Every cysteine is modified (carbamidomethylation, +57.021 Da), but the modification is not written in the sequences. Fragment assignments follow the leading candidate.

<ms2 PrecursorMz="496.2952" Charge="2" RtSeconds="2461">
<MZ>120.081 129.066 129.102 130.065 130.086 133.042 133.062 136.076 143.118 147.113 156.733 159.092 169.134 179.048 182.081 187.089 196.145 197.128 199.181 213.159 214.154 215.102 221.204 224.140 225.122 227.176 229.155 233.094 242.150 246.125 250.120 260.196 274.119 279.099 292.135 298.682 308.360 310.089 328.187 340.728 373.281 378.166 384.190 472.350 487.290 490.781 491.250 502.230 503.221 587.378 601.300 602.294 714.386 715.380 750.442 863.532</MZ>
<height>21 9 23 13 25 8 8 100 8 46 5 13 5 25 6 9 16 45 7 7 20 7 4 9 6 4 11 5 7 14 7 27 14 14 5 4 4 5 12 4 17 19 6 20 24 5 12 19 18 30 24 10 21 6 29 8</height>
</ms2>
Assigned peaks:
mz,ion
147.113,y1 +K
260.196,y2 +I
373.281,y3 +L
472.350,y4 +V
587.378,y5 +D
750.442,y6 +Y
863.532,y7 +L
242.150,b2 +QL
129.102,y1-H2O
130.086,y1-NH3
224.140,b2-H2O
225.122,b2-NH3
502.230,b4-H2O
601.300,b5-H2O
714.386,b6-H2O
214.154,a2
487.290,parent-H2O(2+)
199.181,internal LI-CO
213.159,internal VL
215.102,internal DV
227.176,internal LI
279.099,internal YD
328.187,internal DVL
378.166,internal YDV
491.250,internal LYDV
136.076,imm Y
Proposed peptide: QLYDVLIK
Confidence: secure
Mods: none; Monoisotopic mass: 990.5750 Da; Matched intensity: 63%; Cleavages seen: 7 of 7; From protein: Maltase-glucoamylase (MGAM, O43451); Taxon: Homo sapiens

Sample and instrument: Source species: Homo sapiens. Metaproteomics of stool from recurrent Clostridioides difficile infection patients treated with lyophilized fecal microbiota transplant (LFMT) or lyophilized sterile fecal filtrate (LSFF), at baseline and 24 weeks after treatment. The investigational products themselves were also compared, split into soluble and insoluble fractions. The runs here appear to be the investigational product fractions. Cleaved with trypsin. The instrument in this experiment was Orbitrap Exploris 480; ions were fragmented by HCD.